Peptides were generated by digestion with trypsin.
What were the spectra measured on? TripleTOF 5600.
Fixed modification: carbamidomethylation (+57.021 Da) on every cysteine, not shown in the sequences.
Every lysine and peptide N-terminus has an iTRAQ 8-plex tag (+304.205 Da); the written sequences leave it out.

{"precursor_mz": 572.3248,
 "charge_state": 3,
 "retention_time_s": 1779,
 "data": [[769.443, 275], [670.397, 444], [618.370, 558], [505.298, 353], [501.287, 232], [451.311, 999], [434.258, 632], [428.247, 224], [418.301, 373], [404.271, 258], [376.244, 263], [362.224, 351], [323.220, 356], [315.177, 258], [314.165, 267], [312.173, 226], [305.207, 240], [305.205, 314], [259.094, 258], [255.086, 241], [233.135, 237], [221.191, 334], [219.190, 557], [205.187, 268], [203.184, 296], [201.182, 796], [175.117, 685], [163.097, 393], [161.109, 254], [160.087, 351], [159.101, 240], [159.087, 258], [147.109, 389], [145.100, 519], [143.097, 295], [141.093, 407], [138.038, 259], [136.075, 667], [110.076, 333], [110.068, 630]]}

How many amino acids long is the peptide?
Peptide length = 13 residues.

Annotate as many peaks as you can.
175.117 -> y1; 434.258 -> b1; 505.298 -> b2; 618.370 -> b3; 670.397 -> y6; 769.443 -> y7

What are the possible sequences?
EALQAEVGLPIDR
Reliability: 99%

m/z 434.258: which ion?
The ion observed at m/z 434.258 is b1. It represents the first residue (E), charge 1+.

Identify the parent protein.
Granule-bound starch synthase 1, chloroplastic/amyloplastic (Ahy_B02g057701, A0A445ACM0), residues 390 to 402; the same sequence is also encoded elsewhere (other genes: 1).

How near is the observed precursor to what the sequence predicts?
The calculated m/z is 572.3262, so the error is -2.5 ppm.

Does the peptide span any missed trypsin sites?
Missed sites: 0.